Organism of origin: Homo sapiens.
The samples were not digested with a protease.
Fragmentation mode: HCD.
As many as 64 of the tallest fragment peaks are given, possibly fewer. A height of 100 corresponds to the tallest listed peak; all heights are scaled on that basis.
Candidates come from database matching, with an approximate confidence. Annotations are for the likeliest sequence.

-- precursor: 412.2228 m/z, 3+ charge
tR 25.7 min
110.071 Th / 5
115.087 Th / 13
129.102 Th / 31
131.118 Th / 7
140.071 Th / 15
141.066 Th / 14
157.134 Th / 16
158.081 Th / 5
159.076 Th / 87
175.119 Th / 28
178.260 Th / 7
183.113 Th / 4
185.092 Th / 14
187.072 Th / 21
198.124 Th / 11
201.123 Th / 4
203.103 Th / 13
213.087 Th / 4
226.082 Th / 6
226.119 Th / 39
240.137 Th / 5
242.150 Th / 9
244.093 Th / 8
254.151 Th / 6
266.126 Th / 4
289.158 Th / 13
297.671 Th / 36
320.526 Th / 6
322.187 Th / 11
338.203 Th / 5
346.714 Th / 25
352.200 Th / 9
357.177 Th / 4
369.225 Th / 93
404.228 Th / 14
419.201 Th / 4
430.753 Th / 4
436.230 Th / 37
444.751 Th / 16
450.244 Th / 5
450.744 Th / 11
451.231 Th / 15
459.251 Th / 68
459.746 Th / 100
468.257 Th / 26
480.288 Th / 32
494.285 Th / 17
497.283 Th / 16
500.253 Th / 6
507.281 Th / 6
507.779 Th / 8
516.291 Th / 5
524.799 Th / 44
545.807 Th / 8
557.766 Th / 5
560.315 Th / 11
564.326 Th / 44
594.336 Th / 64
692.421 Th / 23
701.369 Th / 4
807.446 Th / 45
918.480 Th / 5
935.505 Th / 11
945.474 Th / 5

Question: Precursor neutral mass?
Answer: Multiplying (m/z − 1.00728) by 3 gives a neutral mass of 1233.647 Da.

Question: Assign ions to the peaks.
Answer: 175.119: y(1)+ +R, 322.187: y(2)+ +F, 436.230: y(3)+ +N, 564.326: y(4)+ +K, 692.421: y(5)+ +K, 346.714: y(5)++, 807.446: y(6)+ +D, 404.228: y(6)++, 935.505: y(7)+ +Q, 468.257: y(7)++, 524.799: y(8)++ +I, 560.315: y(9)++ +A, 187.072: b(2)+ +DA, 419.201: y(3)-NH3+, 338.203: y(5)-NH3++, 918.480: y(7)-NH3+, 459.251: y(7)-H2O++, 459.746: y(7)-NH3++, 159.076: a(2)+, 242.150: internal IQ, 244.093: internal QD, 357.177: internal IQD

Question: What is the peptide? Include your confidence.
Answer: DAIQDKKNFR - confident